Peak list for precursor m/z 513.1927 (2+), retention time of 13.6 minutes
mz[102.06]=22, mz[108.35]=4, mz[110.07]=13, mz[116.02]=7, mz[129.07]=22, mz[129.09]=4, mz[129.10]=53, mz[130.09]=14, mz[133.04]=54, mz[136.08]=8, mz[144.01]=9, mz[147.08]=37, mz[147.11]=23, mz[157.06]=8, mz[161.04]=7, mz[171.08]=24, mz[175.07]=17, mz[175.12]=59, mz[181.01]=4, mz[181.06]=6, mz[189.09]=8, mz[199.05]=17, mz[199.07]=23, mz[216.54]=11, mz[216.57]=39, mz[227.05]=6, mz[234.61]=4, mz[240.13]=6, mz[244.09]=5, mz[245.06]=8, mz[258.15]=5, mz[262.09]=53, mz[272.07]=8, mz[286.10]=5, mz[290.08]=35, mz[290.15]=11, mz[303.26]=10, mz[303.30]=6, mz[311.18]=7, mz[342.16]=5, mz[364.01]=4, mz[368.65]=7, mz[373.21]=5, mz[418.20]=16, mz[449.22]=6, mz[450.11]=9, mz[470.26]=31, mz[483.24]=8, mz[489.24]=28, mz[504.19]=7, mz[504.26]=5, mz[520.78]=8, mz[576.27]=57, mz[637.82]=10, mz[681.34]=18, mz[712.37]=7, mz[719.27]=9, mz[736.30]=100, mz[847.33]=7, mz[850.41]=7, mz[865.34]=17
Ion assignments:
175.12 y1
290.15 y2
418.20 y3
489.24 y4
576.27 y5
736.30 y6
368.65 y6^2+
865.34 y7
290.08 b2
450.11 b3
719.27 y6-NH3
847.33 y7-H2O
272.07 b2-H2O
133.04 a1
262.09 a2
504.19 precursor-H2O^2+
244.09 int(QD)
102.06 imm(E)
Plausible peptides:
#1 C[Carbamidomethyl]EC[Carbamidomethyl]SAQDR (0.99)
PTMs: carbamidomethylation on C1 and carbamidomethylation on C3
Chemical formula: C36H60N14O17S2
Error: +0.6 ppm
Backbone bonds with an ion: 7 of 7
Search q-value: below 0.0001
From protein: Leucine-rich repeat and immunoglobulin-like domain-containing nogo receptor-interacting protein 1 (LINGO1, Q96FE5)
Protein positions: 46-53

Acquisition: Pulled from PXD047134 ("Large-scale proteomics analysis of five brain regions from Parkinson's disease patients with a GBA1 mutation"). Sample origin: Homo sapiens. Enzyme used for proteolysis: trypsin. MS2 spectra: HCD, acquired on Q Exactive HF.